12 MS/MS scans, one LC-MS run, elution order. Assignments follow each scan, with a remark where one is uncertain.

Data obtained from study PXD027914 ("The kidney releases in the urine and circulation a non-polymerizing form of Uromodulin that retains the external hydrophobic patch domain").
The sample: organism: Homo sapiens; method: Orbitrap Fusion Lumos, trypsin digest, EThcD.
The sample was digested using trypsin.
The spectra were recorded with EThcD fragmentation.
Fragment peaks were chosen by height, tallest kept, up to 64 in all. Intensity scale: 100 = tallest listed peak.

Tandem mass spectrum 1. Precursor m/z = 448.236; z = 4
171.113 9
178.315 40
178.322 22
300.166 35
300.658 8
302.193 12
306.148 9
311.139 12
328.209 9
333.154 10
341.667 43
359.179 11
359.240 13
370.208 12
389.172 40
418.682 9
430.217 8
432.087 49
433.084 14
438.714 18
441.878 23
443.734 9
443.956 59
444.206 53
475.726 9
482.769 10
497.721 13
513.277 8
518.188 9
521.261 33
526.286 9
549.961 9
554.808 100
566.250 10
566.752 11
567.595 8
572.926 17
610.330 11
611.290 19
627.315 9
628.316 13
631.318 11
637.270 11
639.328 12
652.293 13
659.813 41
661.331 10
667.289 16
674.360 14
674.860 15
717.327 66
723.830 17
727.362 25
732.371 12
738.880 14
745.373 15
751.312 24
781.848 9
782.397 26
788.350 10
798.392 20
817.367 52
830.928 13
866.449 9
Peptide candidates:
#1 RAGEVSPLHSAPQESKP 90%
PTMs: none
Chemical formula: C76H124N24O26
Bond coverage: 9 of 16
Marked peaks:
171.113 9 unknown
178.315 40 unknown
178.322 22 unknown
300.166 35 unknown
300.658 8 b6++
302.193 12 c3
306.148 9 unknown
311.139 12 unknown
328.209 9 unknown
333.154 10 unknown
341.667 43 unknown
359.179 11 unknown
359.240 13 unknown
370.208 12 unknown
389.172 40 unknown
418.682 9 unknown
430.217 8 unknown
432.087 49 unknown
433.084 14 unknown
438.714 18 unknown
441.878 23 unknown
443.734 9 prec-H2O++++
443.956 59 unknown
444.206 53 unknown
475.726 9 unknown
482.769 10 c9++
497.721 13 unknown
513.277 8 b5
518.188 9 unknown
521.261 33 unknown
526.286 9 c10++
549.961 9 unknown
554.808 100 unknown
566.250 10 unknown
566.752 11 unknown
567.595 8 unknown
572.926 17 unknown
610.330 11 c12++
611.290 19 unknown
627.315 9 unknown
628.316 13 unknown
631.318 11 z12++
637.270 11 unknown
639.328 12 y12++
652.293 13 unknown
659.813 41 unknown
661.331 10 unknown
667.289 16 unknown
674.360 14 c13++
674.860 15 c13++ isotope
717.327 66 unknown
723.830 17 unknown
727.362 25 unknown
732.371 12 unknown
738.880 14 c14++
745.373 15 z14++
751.312 24 unknown
781.848 9 unknown
782.397 26 c15++
788.350 10 unknown
798.392 20 unknown
817.367 52 unknown
830.928 13 unknown
866.449 9 unknown

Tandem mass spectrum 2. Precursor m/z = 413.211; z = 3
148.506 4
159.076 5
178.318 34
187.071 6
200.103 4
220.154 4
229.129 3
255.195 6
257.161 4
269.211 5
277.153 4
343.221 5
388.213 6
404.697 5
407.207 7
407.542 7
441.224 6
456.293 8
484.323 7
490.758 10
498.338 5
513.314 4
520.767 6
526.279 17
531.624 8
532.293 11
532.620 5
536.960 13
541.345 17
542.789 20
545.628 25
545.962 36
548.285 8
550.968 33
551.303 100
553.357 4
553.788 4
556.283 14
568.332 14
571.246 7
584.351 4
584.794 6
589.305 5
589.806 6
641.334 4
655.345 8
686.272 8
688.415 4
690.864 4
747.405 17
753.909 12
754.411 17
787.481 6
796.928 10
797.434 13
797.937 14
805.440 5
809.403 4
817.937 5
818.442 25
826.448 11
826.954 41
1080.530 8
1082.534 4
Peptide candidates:
#1 DATEHDLPAIR 90%
PTMs: none
Chemical formula: C52H84N16O19
Bond coverage: 8 of 10
Marked peaks:
148.506 4 unknown
159.076 5 a2
178.318 34 unknown
187.071 6 b2
200.103 4 unknown
220.154 4 unknown
229.129 3 unknown
255.195 6 unknown
257.161 4 unknown
269.211 5 unknown
277.153 4 unknown
343.221 5 z3
388.213 6 unknown
404.697 5 unknown
407.207 7 prec-H2O+++
407.542 7 prec-H2O+++ isotope
441.224 6 unknown
456.293 8 y4
484.323 7 unknown
490.758 10 unknown
498.338 5 unknown
513.314 4 unknown
520.767 6 unknown
526.279 17 y9++
531.624 8 unknown
532.293 11 unknown
532.620 5 unknown
536.960 13 unknown
541.345 17 unknown
542.789 20 unknown
545.628 25 unknown
545.962 36 unknown
548.285 8 unknown
550.968 33 unknown
551.303 100 unknown
553.357 4 z5
553.788 4 z10++
556.283 14 unknown
568.332 14 unknown
571.246 7 c5
584.351 4 unknown
584.794 6 unknown
589.305 5 unknown
589.806 6 unknown
641.334 4 unknown
655.345 8 unknown
686.272 8 c6
688.415 4 unknown
690.864 4 unknown
747.405 17 unknown
753.909 12 unknown
754.411 17 unknown
787.481 6 unknown
796.928 10 unknown
797.434 13 unknown
797.937 14 unknown
805.440 5 z7
809.403 4 unknown
817.937 5 unknown
818.442 25 unknown
826.448 11 unknown
826.954 41 unknown
1080.530 8 c10
1082.534 4 unknown

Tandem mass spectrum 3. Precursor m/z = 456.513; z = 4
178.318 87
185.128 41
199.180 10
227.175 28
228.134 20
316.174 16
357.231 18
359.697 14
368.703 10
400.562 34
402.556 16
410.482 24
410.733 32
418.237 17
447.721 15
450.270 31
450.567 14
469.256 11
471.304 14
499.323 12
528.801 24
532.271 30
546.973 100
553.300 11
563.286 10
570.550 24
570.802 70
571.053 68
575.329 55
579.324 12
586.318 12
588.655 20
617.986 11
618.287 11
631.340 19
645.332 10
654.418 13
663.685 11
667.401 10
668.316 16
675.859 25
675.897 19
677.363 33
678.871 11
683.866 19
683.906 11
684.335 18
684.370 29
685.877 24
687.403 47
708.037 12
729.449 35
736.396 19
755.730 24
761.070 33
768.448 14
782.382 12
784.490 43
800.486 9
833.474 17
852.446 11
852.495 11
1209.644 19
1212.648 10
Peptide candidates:
#1 LAPELLHGAHTAAGVPLR 90%
PTMs: none
Chemical formula: C82H135N25O22
Bond coverage: 6 of 17
Marked peaks:
178.318 87 unknown
185.128 41 b2
199.180 10 unknown
227.175 28 unknown
228.134 20 AGV internal
316.174 16 unknown
357.231 18 unknown
359.697 14 unknown
368.703 10 unknown
400.562 34 unknown
402.556 16 unknown
410.482 24 y16++++
410.733 32 y16++++ isotope
418.237 17 unknown
447.721 15 unknown
450.270 31 unknown
450.567 14 unknown
469.256 11 unknown
471.304 14 unknown
499.323 12 unknown
528.801 24 c10++
532.271 30 unknown
546.973 100 y16+++
553.300 11 unknown
563.286 10 unknown
570.550 24 unknown
570.802 70 unknown
571.053 68 unknown
575.329 55 unknown
579.324 12 c11++
586.318 12 unknown
588.655 20 unknown
617.986 11 unknown
618.287 11 unknown
631.340 19 unknown
645.332 10 unknown
654.418 13 c6
663.685 11 unknown
667.401 10 z7
668.316 16 unknown
675.859 25 unknown
675.897 19 unknown
677.363 33 unknown
678.871 11 c14++
683.866 19 unknown
683.906 11 unknown
684.335 18 unknown
684.370 29 unknown
685.877 24 unknown
687.403 47 unknown
708.037 12 unknown
729.449 35 unknown
736.396 19 unknown
755.730 24 unknown
761.070 33 unknown
768.448 14 z8
782.382 12 unknown
784.490 43 unknown
800.486 9 unknown
833.474 17 c17++
852.446 11 unknown
852.495 11 unknown
1209.644 19 unknown
1212.648 10 unknown

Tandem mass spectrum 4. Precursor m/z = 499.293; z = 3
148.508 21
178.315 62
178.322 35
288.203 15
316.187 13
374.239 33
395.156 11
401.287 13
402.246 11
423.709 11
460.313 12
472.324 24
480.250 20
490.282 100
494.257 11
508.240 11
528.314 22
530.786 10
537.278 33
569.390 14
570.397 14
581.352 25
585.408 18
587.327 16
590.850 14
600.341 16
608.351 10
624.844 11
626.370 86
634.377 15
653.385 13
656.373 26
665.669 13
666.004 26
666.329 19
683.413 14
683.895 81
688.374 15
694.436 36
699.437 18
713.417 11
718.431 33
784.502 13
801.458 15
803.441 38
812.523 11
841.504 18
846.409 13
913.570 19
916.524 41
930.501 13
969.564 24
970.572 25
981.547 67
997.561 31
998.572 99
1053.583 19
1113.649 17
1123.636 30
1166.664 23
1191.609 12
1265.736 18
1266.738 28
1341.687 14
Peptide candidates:
#1 DLKGPQFLHIVTK 99%
PTMs: none
Chemical formula: C70H114N18O18
Bond coverage: 10 of 12
Marked peaks:
148.508 21 unknown
178.315 62 unknown
178.322 35 unknown
288.203 15 unknown
316.187 13 unknown
374.239 33 c3
395.156 11 unknown
401.287 13 unknown
402.246 11 unknown
423.709 11 unknown
460.313 12 y4
472.324 24 unknown
480.250 20 unknown
490.282 100 unknown
494.257 11 b5-NH3
508.240 11 unknown
528.314 22 c5
530.786 10 unknown
537.278 33 unknown
569.390 14 unknown
570.397 14 unknown
581.352 25 z5
585.408 18 unknown
587.327 16 unknown
590.850 14 unknown
600.341 16 unknown
608.351 10 unknown
624.844 11 unknown
626.370 86 z11++
634.377 15 y11++
653.385 13 unknown
656.373 26 c6
665.669 13 unknown
666.004 26 unknown
666.329 19 unknown
683.413 14 unknown
683.895 81 c12++
688.374 15 unknown
694.436 36 z6
699.437 18 unknown
713.417 11 unknown
718.431 33 unknown
784.502 13 unknown
801.458 15 unknown
803.441 38 c7
812.523 11 unknown
841.504 18 z7
846.409 13 unknown
913.570 19 unknown
916.524 41 c8
930.501 13 unknown
969.564 24 z8
970.572 25 z8+H
981.547 67 unknown
997.561 31 unknown
998.572 99 unknown
1053.583 19 c9
1113.649 17 unknown
1123.636 30 z10
1166.664 23 c10
1191.609 12 unknown
1265.736 18 c11
1266.738 28 unknown
1341.687 14 unknown

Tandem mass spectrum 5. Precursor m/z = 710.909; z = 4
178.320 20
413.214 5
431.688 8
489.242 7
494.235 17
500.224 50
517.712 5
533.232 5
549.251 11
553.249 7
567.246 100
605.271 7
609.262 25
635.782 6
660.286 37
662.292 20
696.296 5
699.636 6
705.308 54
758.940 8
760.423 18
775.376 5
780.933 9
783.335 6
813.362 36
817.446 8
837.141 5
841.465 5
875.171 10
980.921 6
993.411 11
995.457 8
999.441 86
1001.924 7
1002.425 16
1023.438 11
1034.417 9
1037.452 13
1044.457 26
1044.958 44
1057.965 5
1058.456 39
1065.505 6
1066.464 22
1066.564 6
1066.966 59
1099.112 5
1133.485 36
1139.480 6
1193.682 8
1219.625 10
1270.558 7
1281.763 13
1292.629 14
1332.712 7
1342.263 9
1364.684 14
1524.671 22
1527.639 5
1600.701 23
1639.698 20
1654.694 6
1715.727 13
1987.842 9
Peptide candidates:
#1 TTLTVIRPRPEDVEGQPILRPLPSR 60%
#2 something else 40%
Marked peaks:
178.320 20 unknown
413.214 5 unknown
431.688 8 unknown
489.242 7 unknown
494.235 17 unknown
500.224 50 unknown
517.712 5 unknown
533.232 5 unknown
549.251 11 unknown
553.249 7 unknown
567.246 100 unknown
605.271 7 unknown
609.262 25 unknown
635.782 6 unknown
660.286 37 unknown
662.292 20 unknown
696.296 5 unknown
699.636 6 unknown
705.308 54 unknown
758.940 8 unknown
760.423 18 unknown
775.376 5 unknown
780.933 9 z14++
783.335 6 unknown
813.362 36 unknown
817.446 8 unknown
837.141 5 z22+++
841.465 5 c15++
875.171 10 unknown
980.921 6 unknown
993.411 11 unknown
995.457 8 unknown
999.441 86 unknown
1001.924 7 unknown
1002.425 16 unknown
1023.438 11 unknown
1034.417 9 unknown
1037.452 13 unknown
1044.457 26 unknown
1044.958 44 unknown
1057.965 5 unknown
1058.456 39 unknown
1065.505 6 unknown
1066.464 22 unknown
1066.564 6 unknown
1066.966 59 unknown
1099.112 5 unknown
1133.485 36 unknown
1139.480 6 unknown
1193.682 8 c21++
1219.625 10 unknown
1270.558 7 unknown
1281.763 13 c11
1292.629 14 unknown
1332.712 7 unknown
1342.263 9 c24++
1364.684 14 unknown
1524.671 22 unknown
1527.639 5 unknown
1600.701 23 unknown
1639.698 20 unknown
1654.694 6 unknown
1715.727 13 unknown
1987.842 9 unknown
Another precursor seems to contribute: QYANDNGVDGVWTYDDATK (3+, m/z 711.31): y5 549.25, y7 813.36, y8 999.44, b10 1034.42, b11 1133.49, y11 1270.56

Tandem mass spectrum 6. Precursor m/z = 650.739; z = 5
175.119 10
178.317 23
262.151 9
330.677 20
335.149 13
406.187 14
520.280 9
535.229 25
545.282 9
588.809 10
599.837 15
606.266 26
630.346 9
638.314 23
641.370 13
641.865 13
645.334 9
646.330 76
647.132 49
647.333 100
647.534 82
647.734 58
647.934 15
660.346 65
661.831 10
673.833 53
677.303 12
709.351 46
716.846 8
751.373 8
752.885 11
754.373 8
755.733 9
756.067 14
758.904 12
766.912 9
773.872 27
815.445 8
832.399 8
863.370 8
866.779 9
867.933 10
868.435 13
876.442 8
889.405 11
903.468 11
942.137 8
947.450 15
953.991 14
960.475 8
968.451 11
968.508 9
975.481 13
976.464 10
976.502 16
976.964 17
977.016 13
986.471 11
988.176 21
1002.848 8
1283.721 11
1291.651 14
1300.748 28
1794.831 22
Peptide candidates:
#1 EIIAGNGC[Carbamidomethyl]GPNGDHVLLKLDHLGEEVLHSR 90%
PTMs: carbamidomethylation on C8
Chemical formula: C139H225N43O45S
Bond coverage: 9 of 29
Marked peaks:
175.119 10 y1
178.317 23 unknown
262.151 9 y2
330.677 20 unknown
335.149 13 unknown
406.187 14 unknown
520.280 9 y9++
535.229 25 unknown
545.282 9 unknown
588.809 10 y10++
599.837 15 unknown
606.266 26 unknown
630.346 9 unknown
638.314 23 z11++
641.370 13 unknown
641.865 13 unknown
645.334 9 unknown
646.330 76 unknown
647.132 49 prec-H2O^5
647.333 100 prec-NH3^5
647.534 82 prec-NH3^5 isotope
647.734 58 prec-NH3^5 2nd isotope
647.934 15 prec-NH3^5 3rd isotope
660.346 65 unknown
661.831 10 unknown
673.833 53 unknown
677.303 12 unknown
709.351 46 unknown
716.846 8 unknown
751.373 8 unknown
752.885 11 unknown
754.373 8 unknown
755.733 9 z20+++
756.067 14 z20+++ isotope
758.904 12 z13++
766.912 9 y13++
773.872 27 unknown
815.445 8 z14++
832.399 8 c8
863.370 8 unknown
866.779 9 unknown
867.933 10 c17++
868.435 13 c17++ isotope
876.442 8 unknown
889.405 11 unknown
903.468 11 unknown
942.137 8 unknown
947.450 15 unknown
953.991 14 unknown
960.475 8 unknown
968.451 11 unknown
968.508 9 unknown
975.481 13 unknown
976.464 10 unknown
976.502 16 unknown
976.964 17 unknown
977.016 13 unknown
986.471 11 c10
988.176 21 unknown
1002.848 8 unknown
1283.721 11 unknown
1291.651 14 unknown
1300.748 28 unknown
1794.831 22 unknown
Another precursor seems to contribute: LGSNYQAELLDAAAEAC[Carbamidomethyl]R (3+, m/z 651.31): y2 335.15, y3 406.19, y4 535.23, y5 606.27, y6 677.30, y8 863.37

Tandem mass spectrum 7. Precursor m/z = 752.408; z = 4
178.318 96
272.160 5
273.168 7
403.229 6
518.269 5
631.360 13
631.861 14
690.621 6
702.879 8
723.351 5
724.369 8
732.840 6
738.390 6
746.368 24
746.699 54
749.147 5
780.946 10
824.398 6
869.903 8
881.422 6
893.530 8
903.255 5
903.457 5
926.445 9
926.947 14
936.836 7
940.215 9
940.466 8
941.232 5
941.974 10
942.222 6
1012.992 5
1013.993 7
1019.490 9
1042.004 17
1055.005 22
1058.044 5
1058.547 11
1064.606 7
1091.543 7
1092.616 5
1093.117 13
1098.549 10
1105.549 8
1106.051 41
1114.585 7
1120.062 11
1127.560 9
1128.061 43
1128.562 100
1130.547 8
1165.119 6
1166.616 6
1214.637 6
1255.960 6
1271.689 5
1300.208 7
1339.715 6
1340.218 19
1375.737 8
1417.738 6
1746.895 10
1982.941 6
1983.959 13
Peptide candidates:
#1 TVTC[Carbamidomethyl]PFTGEVLAAVPSVRPDITVIHAQK 90%
PTMs: carbamidomethylation on C4
Chemical formula: C134H220N36O40S
Bond coverage: 10 of 27
Marked peaks:
178.318 96 unknown
272.160 5 unknown
273.168 7 unknown
403.229 6 unknown
518.269 5 unknown
631.360 13 z11++
631.861 14 z11++ isotope
690.621 6 unknown
702.879 8 unknown
723.351 5 c6
724.369 8 unknown
732.840 6 unknown
738.390 6 unknown
746.368 24 unknown
746.699 54 unknown
749.147 5 unknown
780.946 10 y14++
824.398 6 c7
869.903 8 unknown
881.422 6 c8
893.530 8 z8
903.255 5 unknown
903.457 5 unknown
926.445 9 unknown
926.947 14 unknown
936.836 7 unknown
940.215 9 unknown
940.466 8 unknown
941.232 5 unknown
941.974 10 unknown
942.222 6 unknown
1012.992 5 unknown
1013.993 7 unknown
1019.490 9 unknown
1042.004 17 unknown
1055.005 22 unknown
1058.044 5 c20++
1058.547 11 c20++ isotope
1064.606 7 unknown
1091.543 7 unknown
1092.616 5 z21++
1093.117 13 z21++ isotope
1098.549 10 unknown
1105.549 8 unknown
1106.051 41 unknown
1114.585 7 c21++
1120.062 11 unknown
1127.560 9 unknown
1128.061 43 unknown
1128.562 100 unknown
1130.547 8 unknown
1165.119 6 c22++
1166.616 6 unknown
1214.637 6 c23++
1255.960 6 unknown
1271.689 5 unknown
1300.208 7 unknown
1339.715 6 c25++
1340.218 19 unknown
1375.737 8 unknown
1417.738 6 unknown
1746.895 10 c17
1982.941 6 unknown
1983.959 13 unknown

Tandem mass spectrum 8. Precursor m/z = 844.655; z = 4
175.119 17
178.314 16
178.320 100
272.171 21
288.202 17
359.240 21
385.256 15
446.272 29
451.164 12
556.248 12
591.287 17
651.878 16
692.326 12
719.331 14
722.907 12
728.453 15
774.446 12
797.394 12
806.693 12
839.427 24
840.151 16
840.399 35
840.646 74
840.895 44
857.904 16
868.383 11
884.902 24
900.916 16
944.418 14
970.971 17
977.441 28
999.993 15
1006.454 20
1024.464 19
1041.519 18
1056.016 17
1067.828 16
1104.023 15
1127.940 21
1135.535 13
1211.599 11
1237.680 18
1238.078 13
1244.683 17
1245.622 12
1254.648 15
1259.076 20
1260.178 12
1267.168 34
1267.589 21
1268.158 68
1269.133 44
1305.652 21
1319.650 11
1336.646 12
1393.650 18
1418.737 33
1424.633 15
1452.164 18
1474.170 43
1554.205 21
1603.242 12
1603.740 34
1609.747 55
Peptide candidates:
#1 GPFASGGDHNTLNPAPYSWGQDFNATQVSALR 90%
PTMs: none
Chemical formula: C149H215N43O48
Bond coverage: 9 of 31
Marked peaks:
175.119 17 y1
178.314 16 unknown
178.320 100 unknown
272.171 21 unknown
288.202 17 y2
359.240 21 y3
385.256 15 unknown
446.272 29 y4
451.164 12 unknown
556.248 12 b7-H2O
591.287 17 c7
651.878 16 unknown
692.326 12 unknown
719.331 14 unknown
722.907 12 unknown
728.453 15 unknown
774.446 12 y7
797.394 12 unknown
806.693 12 unknown
839.427 24 unknown
840.151 16 prec-H2O++++
840.399 35 prec-H2O++++ isotope
840.646 74 prec-H2O++++ 2nd isotope
840.895 44 prec-H2O++++ 3rd isotope
857.904 16 unknown
868.383 11 unknown
884.902 24 unknown
900.916 16 c18++
944.418 14 unknown
970.971 17 unknown
977.441 28 unknown
999.993 15 unknown
1006.454 20 unknown
1024.464 19 unknown
1041.519 18 unknown
1056.016 17 unknown
1067.828 16 unknown
1104.023 15 unknown
1127.940 21 unknown
1135.535 13 unknown
1211.599 11 unknown
1237.680 18 unknown
1238.078 13 unknown
1244.683 17 unknown
1245.622 12 unknown
1254.648 15 unknown
1259.076 20 unknown
1260.178 12 unknown
1267.168 34 unknown
1267.589 21 unknown
1268.158 68 unknown
1269.133 44 unknown
1305.652 21 unknown
1319.650 11 unknown
1336.646 12 unknown
1393.650 18 z25++
1418.737 33 unknown
1424.633 15 c27++
1452.164 18 unknown
1474.170 43 c28++
1554.205 21 unknown
1603.242 12 z30++
1603.740 34 z30++ isotope
1609.747 55 c31++

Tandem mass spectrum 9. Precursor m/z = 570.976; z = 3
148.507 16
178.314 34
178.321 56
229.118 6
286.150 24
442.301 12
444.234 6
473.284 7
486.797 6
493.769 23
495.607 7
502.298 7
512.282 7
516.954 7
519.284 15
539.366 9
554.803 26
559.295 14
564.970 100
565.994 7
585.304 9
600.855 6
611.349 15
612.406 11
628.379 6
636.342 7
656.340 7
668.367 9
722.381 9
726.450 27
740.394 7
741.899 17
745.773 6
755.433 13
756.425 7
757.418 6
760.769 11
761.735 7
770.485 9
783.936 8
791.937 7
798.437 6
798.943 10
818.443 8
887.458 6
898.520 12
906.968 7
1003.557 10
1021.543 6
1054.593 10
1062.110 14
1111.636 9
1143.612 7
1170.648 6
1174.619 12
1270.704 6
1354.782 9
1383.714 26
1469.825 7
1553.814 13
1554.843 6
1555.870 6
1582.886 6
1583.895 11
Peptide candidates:
#1 EVFNLAWLQQHLGR 99%
PTMs: none
Chemical formula: C79H119N23O20
Bond coverage: 9 of 13
Marked peaks:
148.507 16 unknown
178.314 34 unknown
178.321 56 unknown
229.118 6 b2
286.150 24 unknown
442.301 12 unknown
444.234 6 unknown
473.284 7 unknown
486.797 6 unknown
493.769 23 unknown
495.607 7 unknown
502.298 7 unknown
512.282 7 unknown
516.954 7 unknown
519.284 15 y8++
539.366 9 unknown
554.803 26 y9++
559.295 14 unknown
564.970 100 prec-H2O+++
565.994 7 unknown
585.304 9 b5-H2O
600.855 6 unknown
611.349 15 y10++
612.406 11 unknown
628.379 6 unknown
636.342 7 unknown
656.340 7 b6-H2O
668.367 9 y11++
722.381 9 z6
726.450 27 unknown
740.394 7 b12++
741.899 17 y12++
745.773 6 unknown
755.433 13 unknown
756.425 7 unknown
757.418 6 unknown
760.769 11 unknown
761.735 7 unknown
770.485 9 unknown
783.936 8 unknown
791.937 7 unknown
798.437 6 unknown
798.943 10 unknown
818.443 8 unknown
887.458 6 unknown
898.520 12 unknown
906.968 7 unknown
1003.557 10 unknown
1021.543 6 z8
1054.593 10 unknown
1062.110 14 unknown
1111.636 9 unknown
1143.612 7 unknown
1170.648 6 unknown
1174.619 12 unknown
1270.704 6 unknown
1354.782 9 unknown
1383.714 26 c11
1469.825 7 unknown
1553.814 13 c13
1554.843 6 unknown
1555.870 6 unknown
1582.886 6 unknown
1583.895 11 unknown
Another precursor seems to contribute: INNAVVEFVNGIPVVK (3+, m/z 571.33): y4 442.30, b5 512.28, y6 612.41, y7 726.45, b8 887.46

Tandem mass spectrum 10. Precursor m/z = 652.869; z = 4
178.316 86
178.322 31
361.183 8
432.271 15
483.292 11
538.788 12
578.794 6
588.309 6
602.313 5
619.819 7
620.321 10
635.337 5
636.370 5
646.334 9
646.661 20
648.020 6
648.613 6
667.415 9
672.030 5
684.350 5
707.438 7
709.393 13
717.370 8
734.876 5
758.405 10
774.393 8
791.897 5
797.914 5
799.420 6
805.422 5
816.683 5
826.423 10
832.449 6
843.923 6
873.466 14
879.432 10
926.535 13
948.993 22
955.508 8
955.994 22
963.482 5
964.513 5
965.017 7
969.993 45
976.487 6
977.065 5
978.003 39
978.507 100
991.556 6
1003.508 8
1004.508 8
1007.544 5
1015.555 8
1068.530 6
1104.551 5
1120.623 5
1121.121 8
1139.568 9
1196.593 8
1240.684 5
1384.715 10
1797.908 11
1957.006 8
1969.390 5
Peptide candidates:
#1 VADNLVEYFAGRPVLTPVALPAPAK 90%
PTMs: none
Chemical formula: C122H194N30O33
Bond coverage: 9 of 24
Marked peaks:
178.316 86 unknown
178.322 31 unknown
361.183 8 unknown
432.271 15 y9++
483.292 11 y5
538.788 12 unknown
578.794 6 unknown
588.309 6 unknown
602.313 5 unknown
619.819 7 unknown
620.321 10 unknown
635.337 5 unknown
636.370 5 unknown
646.334 9 unknown
646.661 20 unknown
648.020 6 unknown
648.613 6 prec-NH3++++
667.415 9 y7
672.030 5 unknown
684.350 5 unknown
707.438 7 z14++
709.393 13 unknown
717.370 8 unknown
734.876 5 unknown
758.405 10 c7
774.393 8 unknown
791.897 5 unknown
797.914 5 unknown
799.420 6 unknown
805.422 5 unknown
816.683 5 unknown
826.423 10 unknown
832.449 6 unknown
843.923 6 unknown
873.466 14 b16++
879.432 10 unknown
926.535 13 z18++
948.993 22 unknown
955.508 8 unknown
955.994 22 unknown
963.482 5 unknown
964.513 5 unknown
965.017 7 unknown
969.993 45 unknown
976.487 6 unknown
977.065 5 unknown
978.003 39 unknown
978.507 100 unknown
991.556 6 unknown
1003.508 8 unknown
1004.508 8 unknown
1007.544 5 unknown
1015.555 8 c19++
1068.530 6 c9
1104.551 5 unknown
1120.623 5 c21++
1121.121 8 c21++ isotope
1139.568 9 c10
1196.593 8 c11
1240.684 5 unknown
1384.715 10 unknown
1797.908 11 unknown
1957.006 8 unknown
1969.390 5 unknown

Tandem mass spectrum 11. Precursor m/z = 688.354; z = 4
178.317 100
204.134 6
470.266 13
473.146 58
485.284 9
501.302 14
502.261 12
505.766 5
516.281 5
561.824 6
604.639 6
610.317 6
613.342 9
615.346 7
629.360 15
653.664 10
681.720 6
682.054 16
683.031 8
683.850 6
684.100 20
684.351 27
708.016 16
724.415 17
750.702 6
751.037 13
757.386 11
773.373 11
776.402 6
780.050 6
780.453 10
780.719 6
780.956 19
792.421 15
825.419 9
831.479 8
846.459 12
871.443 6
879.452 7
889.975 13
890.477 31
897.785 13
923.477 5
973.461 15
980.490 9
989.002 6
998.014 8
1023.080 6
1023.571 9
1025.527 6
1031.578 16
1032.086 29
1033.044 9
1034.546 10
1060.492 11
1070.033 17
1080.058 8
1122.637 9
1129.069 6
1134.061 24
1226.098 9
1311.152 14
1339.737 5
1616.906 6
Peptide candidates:
#1 LYTTNFSESELKDLVAFYQSPLGK 99%
PTMs: none
Chemical formula: C127H192N28O40
Bond coverage: 14 of 23
Marked peaks:
178.317 100 unknown
204.134 6 y2
470.266 13 unknown
473.146 58 unknown
485.284 9 z5
501.302 14 y5
502.261 12 unknown
505.766 5 y9++
516.281 5 unknown
561.824 6 unknown
604.639 6 unknown
610.317 6 c5
613.342 9 z6
615.346 7 unknown
629.360 15 y6
653.664 10 unknown
681.720 6 unknown
682.054 16 unknown
683.031 8 unknown
683.850 6 prec-H2O++++
684.100 20 prec-NH3++++
684.351 27 prec-NH3++++ isotope
708.016 16 unknown
724.415 17 unknown
750.702 6 unknown
751.037 13 unknown
757.386 11 c6
773.373 11 c13++
776.402 6 z7
780.050 6 unknown
780.453 10 unknown
780.719 6 unknown
780.956 19 unknown
792.421 15 y7
825.419 9 y22+++
831.479 8 unknown
846.459 12 z15++
871.443 6 unknown
879.452 7 c15++
889.975 13 z16++
890.477 31 unknown
897.785 13 unknown
923.477 5 z8
973.461 15 c8
980.490 9 unknown
989.002 6 unknown
998.014 8 z18++
1023.080 6 unknown
1023.571 9 unknown
1025.527 6 unknown
1031.578 16 unknown
1032.086 29 unknown
1033.044 9 unknown
1034.546 10 unknown
1060.492 11 c9
1070.033 17 c18++
1080.058 8 unknown
1122.637 9 unknown
1129.069 6 unknown
1134.061 24 c19++
1226.098 9 c21++
1311.152 14 c23++
1339.737 5 unknown
1616.906 6 unknown

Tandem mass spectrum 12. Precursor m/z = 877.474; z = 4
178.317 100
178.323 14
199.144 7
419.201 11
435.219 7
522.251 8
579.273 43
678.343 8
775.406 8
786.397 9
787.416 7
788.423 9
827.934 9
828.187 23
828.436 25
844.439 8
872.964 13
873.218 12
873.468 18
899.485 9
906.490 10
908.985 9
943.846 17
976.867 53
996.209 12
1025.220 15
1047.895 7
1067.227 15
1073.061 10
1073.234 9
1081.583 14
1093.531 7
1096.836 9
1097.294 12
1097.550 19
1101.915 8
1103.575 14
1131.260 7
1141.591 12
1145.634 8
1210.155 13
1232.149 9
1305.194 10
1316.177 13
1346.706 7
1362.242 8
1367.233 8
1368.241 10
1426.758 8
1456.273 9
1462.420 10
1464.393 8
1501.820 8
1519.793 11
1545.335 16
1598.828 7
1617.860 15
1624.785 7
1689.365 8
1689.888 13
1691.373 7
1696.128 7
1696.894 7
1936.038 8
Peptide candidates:
#1 VVPSAEGELTILHELSLELNKGDSLAIVGSSGSGK 90%
PTMs: none
Chemical formula: C152H256N40O54
Bond coverage: 14 of 34
Marked peaks:
178.317 100 unknown
178.323 14 unknown
199.144 7 b2
419.201 11 z5
435.219 7 y5
522.251 8 y6
579.273 43 y7
678.343 8 y8
775.406 8 z9
786.397 9 c8
787.416 7 z17++
788.423 9 unknown
827.934 9 y33++++
828.187 23 y33++++ isotope
828.436 25 y33++++ 2nd isotope
844.439 8 unknown
872.964 13 prec-H2O++++
873.218 12 prec-NH3++++
873.468 18 prec-NH3++++ isotope
899.485 9 c9
906.490 10 unknown
908.985 9 unknown
943.846 17 b27+++
976.867 53 b28+++
996.209 12 unknown
1025.220 15 unknown
1047.895 7 unknown
1067.227 15 unknown
1073.061 10 unknown
1073.234 9 unknown
1081.583 14 c20++
1093.531 7 unknown
1096.836 9 unknown
1097.294 12 unknown
1097.550 19 unknown
1101.915 8 b33+++
1103.575 14 y33+++
1131.260 7 z34+++
1141.591 12 z23++
1145.634 8 c21++
1210.155 13 unknown
1232.149 9 unknown
1305.194 10 z26++
1316.177 13 unknown
1346.706 7 unknown
1362.242 8 unknown
1367.233 8 c26++
1368.241 10 unknown
1426.758 8 unknown
1456.273 9 b28-NH3++
1462.420 10 unknown
1464.393 8 unknown
1501.820 8 c29++
1519.793 11 unknown
1545.335 16 c30++
1598.828 7 unknown
1617.860 15 unknown
1624.785 7 unknown
1689.365 8 unknown
1689.888 13 unknown
1691.373 7 unknown
1696.128 7 unknown
1696.894 7 unknown
1936.038 8 unknown